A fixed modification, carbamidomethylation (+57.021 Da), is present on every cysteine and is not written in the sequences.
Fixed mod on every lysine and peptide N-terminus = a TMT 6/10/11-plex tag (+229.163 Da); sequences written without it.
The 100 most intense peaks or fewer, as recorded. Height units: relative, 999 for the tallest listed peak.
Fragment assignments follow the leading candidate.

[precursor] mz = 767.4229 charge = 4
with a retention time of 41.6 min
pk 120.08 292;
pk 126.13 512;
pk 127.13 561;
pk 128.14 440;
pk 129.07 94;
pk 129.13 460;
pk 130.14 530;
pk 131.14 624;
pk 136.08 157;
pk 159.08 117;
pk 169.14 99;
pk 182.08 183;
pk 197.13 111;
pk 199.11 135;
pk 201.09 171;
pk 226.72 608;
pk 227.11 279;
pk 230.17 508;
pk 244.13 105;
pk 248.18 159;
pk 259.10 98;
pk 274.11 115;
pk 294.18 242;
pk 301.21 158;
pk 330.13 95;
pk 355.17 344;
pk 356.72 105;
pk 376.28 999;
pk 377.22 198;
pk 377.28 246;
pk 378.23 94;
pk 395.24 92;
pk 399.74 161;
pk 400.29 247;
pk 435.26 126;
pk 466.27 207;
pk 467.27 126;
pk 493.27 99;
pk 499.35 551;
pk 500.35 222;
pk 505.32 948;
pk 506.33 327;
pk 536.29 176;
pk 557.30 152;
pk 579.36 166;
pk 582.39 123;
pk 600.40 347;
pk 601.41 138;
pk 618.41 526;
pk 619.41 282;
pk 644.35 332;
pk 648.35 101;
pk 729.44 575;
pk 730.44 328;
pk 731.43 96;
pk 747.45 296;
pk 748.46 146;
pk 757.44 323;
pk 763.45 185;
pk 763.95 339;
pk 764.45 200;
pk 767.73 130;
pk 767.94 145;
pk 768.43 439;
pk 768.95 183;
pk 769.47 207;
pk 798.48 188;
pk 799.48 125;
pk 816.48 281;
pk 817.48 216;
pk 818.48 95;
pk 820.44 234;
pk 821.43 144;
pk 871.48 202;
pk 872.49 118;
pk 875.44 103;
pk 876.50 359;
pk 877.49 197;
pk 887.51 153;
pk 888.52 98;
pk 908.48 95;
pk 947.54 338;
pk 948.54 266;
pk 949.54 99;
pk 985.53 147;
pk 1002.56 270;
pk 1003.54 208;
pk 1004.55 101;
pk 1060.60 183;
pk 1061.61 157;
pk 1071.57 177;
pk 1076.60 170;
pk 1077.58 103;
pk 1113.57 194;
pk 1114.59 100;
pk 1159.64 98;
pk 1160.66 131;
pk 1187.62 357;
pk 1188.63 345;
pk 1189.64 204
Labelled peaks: 376.28 -> y1+; 505.32 -> y2+; 618.41 -> y3+; 747.45 -> y4+; 876.50 -> y5+; 947.54 -> y6+; 763.45 -> y12++; 301.21 -> b1+; 400.29 -> b2+; 499.35 -> b3+; 600.40 -> b4+; 729.44 -> b5+; 816.48 -> b6+; 887.51 -> b7+; 1002.56 -> b8+; 1187.62 -> b10+; 582.39 -> b4-H2O+; 798.48 -> b6-H2O+; 1159.64 -> a10+; 159.08 -> int(SA); 169.14 -> int(PV-CO); 197.13 -> int(PV); 199.11 -> int(PE-CO); 201.09 -> int(AE); 227.11 -> int(PE); 259.10 -> int(EE); 274.11 -> int(SAD); 294.18 -> int(PPV); 330.13 -> int(AEE); 355.17 -> int(QPE); 395.24 -> int(PPVT); 466.27 -> int(PPVTA); 579.36 -> int(PPVTAI); 648.35 -> int(PEQPPV); 230.17 -> intact tag; 126.13 -> reporter; 127.13 -> reporter; 128.14 -> reporter; 129.13 -> reporter; 130.14 -> reporter; 131.14 -> reporter; 377.28 -> y1+ 13C; 467.27 -> int(PPVTA) 13C; 500.35 -> b3+ 13C; 506.33 -> y2+ 13C; 601.41 -> b4+ 13C; 619.41 -> y3+ 13C; 730.44 -> b5+ 13C; 748.46 -> y4+ 13C; 763.95 -> y12++ 13C; 764.45 -> y12++ 13C2; 799.48 -> b6-H2O+ 13C; 817.48 -> b6+ 13C; 818.48 -> b6+ 13C2; 877.49 -> y5+ 13C; 888.52 -> b7+ 13C; 948.54 -> y6+ 13C; 949.54 -> y6+ 13C2; 1003.54 -> b8+ 13C; 1004.55 -> b8+ 13C2; 1160.66 -> a10+ 13C; 1188.63 -> b10+ 13C; 1189.64 -> b10+ 13C2
Best candidate: AVVTESADGQPEQPPVTAIAEELEK, confident, 99%
Mods: only the fixed ones; Formula: C128[13C]8H222N30[15N]2O47; Precursor error: +14.7 ppm; Matched intensity: 72%; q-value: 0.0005; Termini: one end was not made by the enzyme

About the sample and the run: The material is from Arabidopsis thaliana. Experimental condition: material: whole seedlings. Cleavage enzyme: trypsin. The instrument was Q Exactive, and the fragmentation method was HCD.